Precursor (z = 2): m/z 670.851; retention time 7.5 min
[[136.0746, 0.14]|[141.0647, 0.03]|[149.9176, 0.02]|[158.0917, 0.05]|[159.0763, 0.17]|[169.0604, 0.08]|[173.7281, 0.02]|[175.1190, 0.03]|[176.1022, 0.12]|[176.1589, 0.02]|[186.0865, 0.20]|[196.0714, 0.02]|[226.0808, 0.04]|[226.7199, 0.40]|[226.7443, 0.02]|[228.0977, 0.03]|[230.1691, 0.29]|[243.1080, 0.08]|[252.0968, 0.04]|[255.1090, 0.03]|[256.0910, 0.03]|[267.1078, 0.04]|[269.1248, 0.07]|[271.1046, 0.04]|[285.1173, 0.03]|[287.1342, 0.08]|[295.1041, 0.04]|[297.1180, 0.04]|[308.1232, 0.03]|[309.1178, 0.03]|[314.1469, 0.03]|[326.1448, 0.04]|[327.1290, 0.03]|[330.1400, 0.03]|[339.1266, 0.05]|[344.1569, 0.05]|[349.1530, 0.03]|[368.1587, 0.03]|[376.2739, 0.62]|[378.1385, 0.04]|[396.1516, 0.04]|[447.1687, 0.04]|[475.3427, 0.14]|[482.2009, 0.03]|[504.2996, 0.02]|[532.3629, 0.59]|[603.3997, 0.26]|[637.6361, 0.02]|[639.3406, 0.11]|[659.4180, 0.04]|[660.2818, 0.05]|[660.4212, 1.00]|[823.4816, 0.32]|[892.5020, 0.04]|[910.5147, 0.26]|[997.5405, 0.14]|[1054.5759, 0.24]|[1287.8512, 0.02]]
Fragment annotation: [(376.2739, "y1"), (475.3427, "y2"), (532.3629, "y3"), (603.3997, "y4"), (660.4212, "y5"), (823.4816, "y6"), (910.5147, "y7"), (997.5405, "y8"), (1054.5759, "y9"), (159.0763, "b2"), (287.1342, "b3"), (344.1569, "b4"), (892.5020, "y7-H2O"), (141.0647, "b2-H2O"), (269.1248, "b3-H2O"), (326.1448, "b4-H2O"), (327.1290, "b4-NH3"), (158.0917, "int(GQ-CO)"), (186.0865, "int(GQ)"), (243.1080, "int(GQG)"), (308.1232, "int(SYG)"), (330.1400, "int(GQGS)"), (349.1530, "int(YGAG)"), (136.0746, "imm(Y)"), (230.1691, "intact tag")]
Leading candidate: TGQGSSYGAGVK[TMT6plex]
Posterior probability: 0.99
Modified residues: a TMT 6/10/11-plex tag on K12 | Elemental formula: C54[13C]4H94N15[15N]O20 | Calculated monoisotopic mass: 1339.6935 Da | Bond coverage: 10 of 11 | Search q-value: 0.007 | Order taken from the database: T1-G2

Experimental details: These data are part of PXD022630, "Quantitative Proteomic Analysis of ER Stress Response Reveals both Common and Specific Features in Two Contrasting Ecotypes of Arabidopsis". The biological material was derived from Arabidopsis thaliana. Sample conditions: material: whole seedlings. Peptides were produced with trypsin as the protease. Fragmentation was carried out by HCD, with Q Exactive as the instrument.